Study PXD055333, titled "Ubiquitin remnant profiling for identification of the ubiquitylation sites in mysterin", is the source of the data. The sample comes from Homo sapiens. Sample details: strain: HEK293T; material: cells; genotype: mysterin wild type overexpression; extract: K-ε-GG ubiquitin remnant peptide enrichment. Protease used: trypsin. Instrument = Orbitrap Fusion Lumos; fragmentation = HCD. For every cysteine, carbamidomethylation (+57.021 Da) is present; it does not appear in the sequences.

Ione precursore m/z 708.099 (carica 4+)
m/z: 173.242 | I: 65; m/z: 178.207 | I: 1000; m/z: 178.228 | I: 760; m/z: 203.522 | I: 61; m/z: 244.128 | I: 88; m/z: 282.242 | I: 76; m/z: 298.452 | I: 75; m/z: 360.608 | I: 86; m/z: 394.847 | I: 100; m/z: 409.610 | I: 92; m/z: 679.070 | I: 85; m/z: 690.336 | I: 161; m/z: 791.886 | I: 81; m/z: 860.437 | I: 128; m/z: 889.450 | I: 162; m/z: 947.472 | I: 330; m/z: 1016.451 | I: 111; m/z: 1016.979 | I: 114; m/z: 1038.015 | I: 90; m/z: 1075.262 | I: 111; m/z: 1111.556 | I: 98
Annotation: 690.336 [y6], 860.437 [y8], 947.472 [y9], 1016.451 [y17^2]
ID: VSAK(+114.04)NALESYAFNMK(+114.04)SAVEDEGLK (35%); anything else (65%)
Neutral mass: 2828.367 Da